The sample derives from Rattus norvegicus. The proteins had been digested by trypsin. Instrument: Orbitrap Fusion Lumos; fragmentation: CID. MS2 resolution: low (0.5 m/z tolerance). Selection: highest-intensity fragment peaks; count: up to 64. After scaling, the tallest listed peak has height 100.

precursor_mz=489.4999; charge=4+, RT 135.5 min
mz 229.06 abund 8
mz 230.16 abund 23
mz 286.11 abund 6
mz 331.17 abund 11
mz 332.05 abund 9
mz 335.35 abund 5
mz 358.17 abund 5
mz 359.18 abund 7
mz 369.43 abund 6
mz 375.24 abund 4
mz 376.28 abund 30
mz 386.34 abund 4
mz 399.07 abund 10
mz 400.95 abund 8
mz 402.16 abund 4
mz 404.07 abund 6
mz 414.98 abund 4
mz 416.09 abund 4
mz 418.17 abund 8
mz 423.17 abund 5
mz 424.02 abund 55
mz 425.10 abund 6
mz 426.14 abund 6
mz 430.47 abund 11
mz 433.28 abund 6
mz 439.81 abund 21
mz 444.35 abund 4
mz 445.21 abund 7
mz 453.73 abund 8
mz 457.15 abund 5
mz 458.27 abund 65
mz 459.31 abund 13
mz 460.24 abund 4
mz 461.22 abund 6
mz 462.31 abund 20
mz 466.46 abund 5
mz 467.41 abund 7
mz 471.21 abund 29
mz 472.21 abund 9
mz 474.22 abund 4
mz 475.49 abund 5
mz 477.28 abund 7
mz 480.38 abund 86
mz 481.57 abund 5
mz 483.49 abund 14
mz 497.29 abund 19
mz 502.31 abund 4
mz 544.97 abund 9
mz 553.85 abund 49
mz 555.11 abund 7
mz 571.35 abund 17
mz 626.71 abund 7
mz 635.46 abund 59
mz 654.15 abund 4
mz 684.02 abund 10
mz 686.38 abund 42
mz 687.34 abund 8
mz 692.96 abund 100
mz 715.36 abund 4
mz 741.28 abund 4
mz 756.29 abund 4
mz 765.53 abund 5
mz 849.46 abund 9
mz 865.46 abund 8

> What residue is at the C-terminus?
It is arginine (R).

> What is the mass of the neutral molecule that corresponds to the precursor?
Subtract 1.00728 from the m/z and multiply the result by 4: 1953.970 Da.

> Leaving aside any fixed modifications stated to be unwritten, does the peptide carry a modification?
Yes, the following: a TMT 6/10/11-plex tag on the N-terminus.

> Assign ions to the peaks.
y4+ at 555.11; y6+ at 741.28; y7++ at 439.81; y8++ at 497.29; y9++ at 553.85; y10++ at 635.46; y10+++ at 424.02; y11++ at 692.96; y11+++ at 462.31; b1+ at 359.18; b2+ at 458.27; b3+ at 571.35; b4+ at 686.38; b5+ at 849.46; b11++ at 765.53; y9-H2O++ at 544.97; y11-H2O++ at 684.02; a1+ at 331.17; b2+ isotope at 459.31; b4+ isotope at 687.34

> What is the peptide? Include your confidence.
1. (tmt)-EVLDYIDHSVENHR, probability 0.99